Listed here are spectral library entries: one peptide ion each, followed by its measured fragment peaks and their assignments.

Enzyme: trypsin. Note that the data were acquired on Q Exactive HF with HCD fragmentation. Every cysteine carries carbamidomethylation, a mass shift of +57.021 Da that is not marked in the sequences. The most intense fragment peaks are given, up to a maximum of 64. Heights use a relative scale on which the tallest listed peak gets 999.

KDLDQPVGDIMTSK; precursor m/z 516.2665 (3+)
101.0713 [184] [immonium Q]
101.1077 [111] [a1]
102.0551 [142]
104.0533 [453] [immonium M]
110.0716 [684]
114.0916 [261]
120.0812 [266]
129.1024 [892] [y1-H2O]
130.0863 [785] [y1-NH3]
133.0606 [112]
136.0758 [218]
143.1177 [147]
147.1126 [901] [y1]
157.1333 [177]
169.1333 [635]
175.1185 [155]
197.1287 [144]
199.1804 [760]
201.1229 [219]
215.1391 [307]
226.1002 [138]
227.0843 [780]
227.1757 [145]
234.1435 [252] [y2]
243.1329 [180]
252.1092 [392]
272.1224 [119] [int(VGD)]
278.1526 [274]
286.1395 [259] [int(GDI)]
304.1317 [135]
335.1932 [394] [y3]
340.1687 [508] [b6-H2O(2+)]
342.1726 [110]
346.1881 [120]
355.1608 [121]
357.2128 [192] [b3]
360.1844 [237]
369.1769 [115] [int(PVGD)]
426.2352 [157]
454.2284 [186] [b4-H2O]
461.2718 [111]
466.2313 [288] [y4]
472.2404 [235] [b4]
474.2558 [119]
489.2643 [194]
492.2844 [141]
493.9185 [105]
494.2550 [184]
495.2376 [199]
518.2324 [105]
526.7365 [214]
565.2643 [150]
574.3441 [118]
579.3116 [192] [y5]
582.2882 [150] [b5-H2O]
583.2735 [632] [b5-NH3]
600.2994 [999] [b5]
615.3228 [114]
689.4030 [118]
751.3641 [905] [y7]
788.4203 [184]
802.4348 [133]
803.4412 [512]
916.5186 [171]
Confidence in the match: 0.99

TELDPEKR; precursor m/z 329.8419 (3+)
101.0712 [87]
102.0553 [239] [immonium E]
110.0717 [46]
112.0873 [60] [immonium R-NH3]
116.0711 [76]
129.0661 [80]
129.1024 [299]
130.0863 [92]
131.0816 [67]
136.0759 [95]
140.0709 [191]
141.0657 [69]
143.1181 [244]
147.1130 [141]
155.0817 [84]
156.0770 [62]
157.1335 [67]
158.0923 [75] [y1-NH3]
159.0766 [80]
167.0815 [68]
168.0651 [121]
171.1128 [172]
174.9924 [117]
175.1190 [577] [y1]
176.9895 [59]
183.1127 [133]
185.0916 [123]
185.1651 [51]
187.1444 [104]
197.1282 [224]
199.1081 [117] [int(PE-CO)]
199.1807 [149]
201.1231 [156] [int(LD-CO)]
203.1026 [411] [a2]
213.0867 [72] [b2-H2O]
215.1388 [267]
225.1231 [149]
227.1028 [53] [int(PE)]
229.1175 [90] [int(LD)]
231.0974 [220] [b2]
232.1401 [52]
240.1707 [51]
247.1469 [52]
265.1580 [999] [y4(2+)]
270.1444 [105]
292.6285 [55]
303.2133 [376] [y2]
304.1608 [92]
322.6719 [101] [y5(2+)]
368.2649 [55]
374.2154 [71]
414.2458 [58] [y3-H2O]
430.2767 [63]
432.2563 [252] [y3]
433.2040 [229]
434.7310 [74] [y7-H2O(2+)]
487.2976 [145]
512.2834 [59] [y4-NH3]
529.3097 [631] [y4]
545.3047 [165]
546.2933 [157]
558.3373 [149]
559.3339 [61]
644.3326 [142] [y5]
Confidence in the match: 0.99